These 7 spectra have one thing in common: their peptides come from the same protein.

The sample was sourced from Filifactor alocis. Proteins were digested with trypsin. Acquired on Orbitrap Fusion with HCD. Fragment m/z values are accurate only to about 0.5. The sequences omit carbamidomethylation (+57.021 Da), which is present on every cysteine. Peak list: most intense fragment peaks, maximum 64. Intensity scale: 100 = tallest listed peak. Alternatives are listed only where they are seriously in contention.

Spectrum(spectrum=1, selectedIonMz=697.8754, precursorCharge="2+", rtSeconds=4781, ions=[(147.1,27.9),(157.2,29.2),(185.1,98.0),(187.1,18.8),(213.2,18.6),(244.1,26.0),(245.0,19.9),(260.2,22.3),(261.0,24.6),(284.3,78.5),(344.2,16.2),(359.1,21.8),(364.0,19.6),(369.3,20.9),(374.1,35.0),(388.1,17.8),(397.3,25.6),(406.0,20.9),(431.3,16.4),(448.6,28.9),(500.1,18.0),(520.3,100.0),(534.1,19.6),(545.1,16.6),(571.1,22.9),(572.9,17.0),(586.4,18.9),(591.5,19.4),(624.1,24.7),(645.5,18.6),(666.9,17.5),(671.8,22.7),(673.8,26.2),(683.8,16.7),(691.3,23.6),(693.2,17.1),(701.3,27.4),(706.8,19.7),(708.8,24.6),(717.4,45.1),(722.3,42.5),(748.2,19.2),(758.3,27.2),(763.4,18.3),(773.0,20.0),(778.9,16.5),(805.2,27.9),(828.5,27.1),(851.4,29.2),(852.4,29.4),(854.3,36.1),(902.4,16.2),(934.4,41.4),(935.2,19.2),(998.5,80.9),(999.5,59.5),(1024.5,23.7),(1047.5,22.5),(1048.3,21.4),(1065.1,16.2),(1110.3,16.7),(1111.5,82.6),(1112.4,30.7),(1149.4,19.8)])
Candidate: IAVLM[Oxidation]EAMPYIK 95%
Annotated peaks: {"147.1": "y(1)", "260.2": "y(2)", "520.3": "y(4)", "722.3": "y(6)", "851.4": "y(7)", "998.5": "y(8)", "1111.5": "y(9)", "185.1": "b(2)", "284.3": "b(3)", "397.3": "b(4)", "157.2": "a(2)", "369.3": "a(4)", "999.5": "y(8) isotope", "1112.4": "y(9) isotope"}

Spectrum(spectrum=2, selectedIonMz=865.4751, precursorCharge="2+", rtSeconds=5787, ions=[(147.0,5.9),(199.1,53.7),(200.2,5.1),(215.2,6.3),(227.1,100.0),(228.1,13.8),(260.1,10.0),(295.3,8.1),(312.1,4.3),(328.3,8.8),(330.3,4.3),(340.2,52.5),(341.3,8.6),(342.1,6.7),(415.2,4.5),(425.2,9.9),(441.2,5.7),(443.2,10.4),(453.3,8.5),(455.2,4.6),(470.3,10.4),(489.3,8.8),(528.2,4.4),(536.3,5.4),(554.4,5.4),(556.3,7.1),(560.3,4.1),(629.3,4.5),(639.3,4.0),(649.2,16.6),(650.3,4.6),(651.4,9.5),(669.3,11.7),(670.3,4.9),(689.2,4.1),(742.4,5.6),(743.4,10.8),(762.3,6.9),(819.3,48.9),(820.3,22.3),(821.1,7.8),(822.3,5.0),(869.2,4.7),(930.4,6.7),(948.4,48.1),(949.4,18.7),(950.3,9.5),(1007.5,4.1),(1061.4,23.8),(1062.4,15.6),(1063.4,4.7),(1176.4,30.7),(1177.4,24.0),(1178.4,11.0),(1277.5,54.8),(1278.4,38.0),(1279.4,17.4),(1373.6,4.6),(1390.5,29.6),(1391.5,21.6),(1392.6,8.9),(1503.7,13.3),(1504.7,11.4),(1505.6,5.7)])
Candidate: LIILTDIEGLCNDIK 99%
Annotated peaks: {"147.0": "y(1)", "260.1": "y(2)", "489.3": "y(4)", "649.2": "y(5)", "762.3": "y(6)", "819.3": "y(7)", "948.4": "y(8)", "1061.4": "y(9)", "1176.4": "y(10)", "1277.5": "y(11)", "639.3": "y(11)^2", "1390.5": "y(12)", "1503.7": "y(13)", "227.1": "b(2)", "340.2": "b(3)", "453.3": "b(4)", "554.4": "b(5)", "669.3": "b(6)", "930.4": "y(8)-18", "1373.6": "y(12)-17", "743.4": "y(13)-18^2", "536.3": "b(5)-18", "651.4": "b(6)-18", "199.1": "a(2)", "312.1": "a(3)", "425.2": "a(4)", "650.3": "y(5) isotope", "670.3": "b(6) isotope", "820.3": "y(7) isotope", "949.4": "y(8) isotope", "1062.4": "y(9) isotope", "1177.4": "y(10) isotope", "1278.4": "y(11) isotope", "1391.5": "y(12) isotope", "1504.7": "y(13) isotope"}

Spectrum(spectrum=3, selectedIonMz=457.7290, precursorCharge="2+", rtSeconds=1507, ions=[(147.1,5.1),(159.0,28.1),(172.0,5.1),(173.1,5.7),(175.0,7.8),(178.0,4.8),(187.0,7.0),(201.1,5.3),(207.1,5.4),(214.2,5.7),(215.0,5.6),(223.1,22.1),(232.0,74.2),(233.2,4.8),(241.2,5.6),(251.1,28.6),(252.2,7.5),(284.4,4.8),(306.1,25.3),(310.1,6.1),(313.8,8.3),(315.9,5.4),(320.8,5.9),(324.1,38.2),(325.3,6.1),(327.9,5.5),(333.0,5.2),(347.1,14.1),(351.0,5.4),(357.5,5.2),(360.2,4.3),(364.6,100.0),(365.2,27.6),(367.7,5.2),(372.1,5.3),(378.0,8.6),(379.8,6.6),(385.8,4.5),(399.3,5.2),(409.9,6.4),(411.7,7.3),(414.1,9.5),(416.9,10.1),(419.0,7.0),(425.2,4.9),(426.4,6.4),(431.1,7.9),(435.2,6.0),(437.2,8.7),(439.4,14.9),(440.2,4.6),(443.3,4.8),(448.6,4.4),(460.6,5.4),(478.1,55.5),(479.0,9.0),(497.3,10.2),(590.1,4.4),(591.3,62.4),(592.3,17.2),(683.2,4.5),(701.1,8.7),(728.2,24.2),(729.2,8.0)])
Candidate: SVHIMDGR 99%
Annotated peaks: {"175.0": "y(1)", "232.0": "y(2)", "347.1": "y(3)", "478.1": "y(4)", "591.3": "y(5)", "728.2": "y(6)", "364.6": "y(6)^2", "414.1": "y(7)^2", "187.0": "b(2)", "324.1": "b(3)", "437.2": "b(4)", "683.2": "b(6)", "306.1": "b(3)-18", "159.0": "a(2)", "479.0": "y(4) isotope", "592.3": "y(5) isotope", "729.2": "y(6) isotope"}

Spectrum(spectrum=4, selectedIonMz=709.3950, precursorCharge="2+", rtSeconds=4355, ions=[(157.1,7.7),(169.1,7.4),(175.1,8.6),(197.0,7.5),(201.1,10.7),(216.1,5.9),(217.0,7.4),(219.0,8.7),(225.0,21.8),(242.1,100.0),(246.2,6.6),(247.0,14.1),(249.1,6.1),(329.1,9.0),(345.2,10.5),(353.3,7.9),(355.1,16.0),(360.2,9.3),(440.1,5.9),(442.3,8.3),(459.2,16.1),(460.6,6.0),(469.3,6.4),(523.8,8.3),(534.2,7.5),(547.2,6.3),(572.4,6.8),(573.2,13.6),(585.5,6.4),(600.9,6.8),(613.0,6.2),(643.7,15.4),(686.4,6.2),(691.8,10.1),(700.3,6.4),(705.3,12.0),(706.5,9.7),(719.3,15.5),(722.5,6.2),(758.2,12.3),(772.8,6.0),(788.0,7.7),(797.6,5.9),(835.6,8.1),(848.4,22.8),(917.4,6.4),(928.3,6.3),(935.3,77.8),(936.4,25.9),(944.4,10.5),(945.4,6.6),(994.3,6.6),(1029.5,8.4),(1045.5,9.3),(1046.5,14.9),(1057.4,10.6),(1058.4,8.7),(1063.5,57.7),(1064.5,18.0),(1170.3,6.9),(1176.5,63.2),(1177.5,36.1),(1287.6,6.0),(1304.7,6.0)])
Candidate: LQIQSEFINGLR 99%
Annotated peaks: {"175.1": "y(1)", "345.2": "y(3)", "459.2": "y(4)", "572.4": "y(5)", "719.3": "y(6)", "360.2": "y(6)^2", "848.4": "y(7)", "935.3": "y(8)", "1063.5": "y(9)", "1176.5": "y(10)", "1304.7": "y(11)", "242.1": "b(2)", "355.1": "b(3)", "157.1": "y(1)-18", "917.4": "y(8)-18", "1287.6": "y(11)-17", "643.7": "y(11)-18^2", "225.0": "b(2)-17", "1045.5": "y(9)-18 or a(9)", "700.3": "precursor-18^2", "936.4": "y(8) isotope", "1064.5": "y(9) isotope", "1177.5": "y(10) isotope"}

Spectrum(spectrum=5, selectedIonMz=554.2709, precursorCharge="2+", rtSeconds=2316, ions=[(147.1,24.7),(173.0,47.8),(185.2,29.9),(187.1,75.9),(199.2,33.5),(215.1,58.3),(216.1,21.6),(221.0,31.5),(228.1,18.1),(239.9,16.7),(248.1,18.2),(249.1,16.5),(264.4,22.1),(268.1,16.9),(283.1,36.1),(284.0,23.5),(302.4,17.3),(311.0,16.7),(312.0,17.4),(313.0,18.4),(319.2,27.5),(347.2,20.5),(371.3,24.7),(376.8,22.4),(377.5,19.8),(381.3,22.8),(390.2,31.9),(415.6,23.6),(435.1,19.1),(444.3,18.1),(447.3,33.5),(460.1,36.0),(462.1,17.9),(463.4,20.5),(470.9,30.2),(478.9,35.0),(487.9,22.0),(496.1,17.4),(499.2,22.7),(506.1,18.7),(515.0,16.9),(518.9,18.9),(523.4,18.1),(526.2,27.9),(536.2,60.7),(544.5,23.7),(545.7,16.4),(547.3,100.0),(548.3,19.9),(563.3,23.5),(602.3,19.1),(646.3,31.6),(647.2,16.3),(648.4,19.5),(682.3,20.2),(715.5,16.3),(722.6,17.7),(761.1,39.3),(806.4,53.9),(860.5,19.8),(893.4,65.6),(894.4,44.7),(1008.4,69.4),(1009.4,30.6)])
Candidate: VDSCVSAIEK 99%
Annotated peaks: {"147.1": "y(1)", "460.1": "y(4)", "547.3": "y(5)", "646.3": "y(6)", "806.4": "y(7)", "893.4": "y(8)", "447.3": "y(8)^2", "1008.4": "y(9)", "215.1": "b(2)", "462.1": "b(4)", "187.1": "a(2)", "548.3": "y(5) isotope", "647.2": "y(6) isotope", "894.4": "y(8) isotope", "1009.4": "y(9) isotope"}

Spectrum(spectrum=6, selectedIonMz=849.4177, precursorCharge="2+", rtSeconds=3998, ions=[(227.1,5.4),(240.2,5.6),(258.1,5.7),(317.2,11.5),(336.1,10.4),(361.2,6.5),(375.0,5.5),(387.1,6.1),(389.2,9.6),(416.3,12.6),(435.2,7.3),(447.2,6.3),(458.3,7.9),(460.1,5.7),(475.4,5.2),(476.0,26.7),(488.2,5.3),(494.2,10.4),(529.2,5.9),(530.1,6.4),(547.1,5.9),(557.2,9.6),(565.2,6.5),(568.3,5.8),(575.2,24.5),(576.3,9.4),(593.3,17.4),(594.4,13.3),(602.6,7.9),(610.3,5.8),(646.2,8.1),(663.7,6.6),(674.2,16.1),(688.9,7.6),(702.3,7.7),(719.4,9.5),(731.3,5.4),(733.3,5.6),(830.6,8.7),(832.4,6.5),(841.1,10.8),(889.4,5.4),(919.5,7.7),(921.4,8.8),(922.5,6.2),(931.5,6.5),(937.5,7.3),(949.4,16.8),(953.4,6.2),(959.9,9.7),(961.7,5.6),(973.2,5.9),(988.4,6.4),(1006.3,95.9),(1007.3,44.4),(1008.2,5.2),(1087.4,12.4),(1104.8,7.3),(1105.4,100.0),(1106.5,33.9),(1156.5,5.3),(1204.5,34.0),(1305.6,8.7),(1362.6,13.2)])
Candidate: DGYGTVVGTESESVGIK 99%
Annotated peaks: {"317.2": "y(3)", "416.3": "y(4)", "719.4": "y(7)", "949.4": "y(9)", "475.4": "y(9)^2", "1006.3": "y(10)", "1105.4": "y(11)", "1204.5": "y(12)", "1305.6": "y(13)", "1362.6": "y(14)", "336.1": "b(3)", "494.2": "b(5)", "593.3": "b(6)", "702.3": "y(7)-17", "931.5": "y(9)-18", "988.4": "y(10)-18", "1087.4": "y(11)-18", "375.0": "b(4)-18", "476.0": "b(5)-18", "575.2": "b(6)-18", "674.2": "b(7)-18", "731.3": "b(8)-18", "832.4": "b(9)-18", "565.2": "a(6)", "576.3": "b(6)-18 isotope", "1007.3": "y(10) isotope", "1106.5": "y(11) isotope"}

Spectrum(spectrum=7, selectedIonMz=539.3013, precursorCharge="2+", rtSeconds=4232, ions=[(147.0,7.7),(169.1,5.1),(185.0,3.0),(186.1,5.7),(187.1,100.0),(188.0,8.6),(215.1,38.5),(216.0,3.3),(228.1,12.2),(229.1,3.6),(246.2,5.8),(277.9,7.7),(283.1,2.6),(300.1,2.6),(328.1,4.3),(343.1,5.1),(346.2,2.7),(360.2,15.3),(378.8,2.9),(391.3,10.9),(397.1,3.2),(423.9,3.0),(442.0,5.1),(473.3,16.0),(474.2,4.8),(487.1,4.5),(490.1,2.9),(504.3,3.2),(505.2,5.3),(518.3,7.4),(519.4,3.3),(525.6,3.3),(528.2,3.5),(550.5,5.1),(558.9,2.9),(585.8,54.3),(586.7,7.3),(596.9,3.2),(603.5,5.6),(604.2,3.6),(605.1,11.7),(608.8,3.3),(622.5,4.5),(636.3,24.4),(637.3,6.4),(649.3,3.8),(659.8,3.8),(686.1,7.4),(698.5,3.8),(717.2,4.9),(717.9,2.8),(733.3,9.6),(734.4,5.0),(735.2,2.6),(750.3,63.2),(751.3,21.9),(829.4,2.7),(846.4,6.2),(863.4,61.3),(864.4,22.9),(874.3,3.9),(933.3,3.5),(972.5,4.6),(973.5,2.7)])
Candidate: DVINYLNVK 99%
Annotated peaks: {"147.0": "y(1)", "246.2": "y(2)", "360.2": "y(3)", "473.3": "y(4)", "636.3": "y(5)", "750.3": "y(6)", "863.4": "y(7)", "215.1": "b(2)", "328.1": "b(3)", "605.1": "b(5)", "228.1": "y(2)-18", "343.1": "y(3)-17", "733.3": "y(6)-17", "846.4": "y(7)-17", "187.1": "a(2)", "300.1": "a(3)", "474.2": "y(4) isotope", "637.3": "y(5) isotope", "734.4": "y(6)-17 isotope", "751.3": "y(6) isotope", "864.4": "y(7) isotope"}

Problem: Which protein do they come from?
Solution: Acetylglutamate kinase (argB, D6GTX9).

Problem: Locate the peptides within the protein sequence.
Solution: IAVLMEAMPYIK (8-19), LQIQSEFINGLR (75-86), LIILTDIEGLCNDIK (199-213), DVINYLNVK (216-224), VDSCVSAIEK (243-252), SVHIMDGR (256-263), DGYGTVVGTESESVGIK (276-292).

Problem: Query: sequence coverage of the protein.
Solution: 83 of 293 residues, which is 28%.